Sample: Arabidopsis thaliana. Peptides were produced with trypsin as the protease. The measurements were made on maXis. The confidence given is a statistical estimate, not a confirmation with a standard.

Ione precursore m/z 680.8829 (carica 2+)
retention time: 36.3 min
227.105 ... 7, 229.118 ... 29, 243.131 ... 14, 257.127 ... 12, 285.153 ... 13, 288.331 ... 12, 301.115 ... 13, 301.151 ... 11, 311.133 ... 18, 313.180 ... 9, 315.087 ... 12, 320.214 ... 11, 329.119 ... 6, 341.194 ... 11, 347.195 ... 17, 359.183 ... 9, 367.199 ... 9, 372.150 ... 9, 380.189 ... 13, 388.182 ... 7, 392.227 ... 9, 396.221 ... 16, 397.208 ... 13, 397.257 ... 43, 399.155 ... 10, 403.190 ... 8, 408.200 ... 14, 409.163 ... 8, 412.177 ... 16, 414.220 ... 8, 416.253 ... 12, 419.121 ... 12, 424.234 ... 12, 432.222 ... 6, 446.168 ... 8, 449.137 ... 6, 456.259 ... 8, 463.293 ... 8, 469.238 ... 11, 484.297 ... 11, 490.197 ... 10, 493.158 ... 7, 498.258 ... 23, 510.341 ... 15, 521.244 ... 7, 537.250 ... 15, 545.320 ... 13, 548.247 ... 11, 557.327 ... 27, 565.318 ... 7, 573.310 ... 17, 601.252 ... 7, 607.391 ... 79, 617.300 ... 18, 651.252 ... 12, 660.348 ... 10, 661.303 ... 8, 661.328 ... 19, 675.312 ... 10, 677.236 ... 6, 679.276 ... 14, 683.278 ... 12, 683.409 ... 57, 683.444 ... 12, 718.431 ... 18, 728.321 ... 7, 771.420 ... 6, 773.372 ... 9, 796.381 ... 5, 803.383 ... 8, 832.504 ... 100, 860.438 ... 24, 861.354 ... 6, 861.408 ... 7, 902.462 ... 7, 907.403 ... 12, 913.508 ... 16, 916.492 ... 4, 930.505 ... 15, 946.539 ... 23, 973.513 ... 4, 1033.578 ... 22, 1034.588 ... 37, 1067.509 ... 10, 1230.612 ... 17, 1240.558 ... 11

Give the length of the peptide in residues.
Residue count: 12.

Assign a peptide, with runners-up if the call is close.
IDVSNPQPIHLK
Reliability: 99%

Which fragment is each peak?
{"229.118": "b2", "301.151": "internal-VSN", "397.208": "b4-H2O", "397.257": "y3", "510.341": "y4", "573.310": "internal-PQPIH", "607.391": "y5", "718.431": "y6-NH3", "832.504": "y7", "946.539": "y8", "1033.578": "y9"}

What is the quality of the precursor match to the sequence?
Calculated m/z: 680.8828; error: +0.1 ppm.